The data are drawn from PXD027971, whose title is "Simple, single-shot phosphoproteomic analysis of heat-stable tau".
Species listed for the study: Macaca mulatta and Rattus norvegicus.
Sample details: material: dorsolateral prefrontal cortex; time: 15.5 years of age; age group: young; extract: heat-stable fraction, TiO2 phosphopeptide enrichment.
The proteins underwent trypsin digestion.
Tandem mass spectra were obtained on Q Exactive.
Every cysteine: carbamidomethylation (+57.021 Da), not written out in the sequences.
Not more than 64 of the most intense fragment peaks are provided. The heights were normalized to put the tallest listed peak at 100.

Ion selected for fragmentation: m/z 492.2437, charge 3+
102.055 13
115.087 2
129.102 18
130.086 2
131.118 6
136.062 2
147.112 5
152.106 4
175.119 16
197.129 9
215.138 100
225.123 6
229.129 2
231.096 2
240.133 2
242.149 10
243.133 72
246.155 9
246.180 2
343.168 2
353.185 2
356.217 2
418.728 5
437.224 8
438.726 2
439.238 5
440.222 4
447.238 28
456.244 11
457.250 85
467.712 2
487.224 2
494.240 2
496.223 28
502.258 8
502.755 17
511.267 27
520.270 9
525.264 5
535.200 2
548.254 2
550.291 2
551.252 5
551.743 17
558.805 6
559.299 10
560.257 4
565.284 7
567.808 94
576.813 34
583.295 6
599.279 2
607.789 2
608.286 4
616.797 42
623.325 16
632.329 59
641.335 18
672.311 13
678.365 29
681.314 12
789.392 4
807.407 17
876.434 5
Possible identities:
#1 LELQGPRGS(+79.97)PNAR (99%)
Elemental formula: C58H100N21O22P
Calculated mass: 1473.7089 Da
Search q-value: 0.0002
Annotated peaks:
215.14	a2
567.81	y11-H3PO4++
457.25	y4
243.13	b2
632.33	y12-H3PO4++
616.80	y11++
496.22	y9++
447.24	y9-H3PO4++
511.27	y10-H3PO4++
551.74	y10-NH3++
175.12	y1
672.31	y12-H2O++
102.06	E immonium
681.31	y12++
242.15	int. LQ
246.16	y2
583.30	y6-H3PO4
225.12	b2-H2O
551.25	y10-H2O++
439.24	y4-H2O
418.73	y8-H3PO4++
560.26	y10++
608.29	y11-NH3++
440.22	y4-NH3
467.71	y8++
356.22	b3
607.79	y11-H2O++
229.13	y4++
487.22	y9-H2O++
343.17	y3-NH3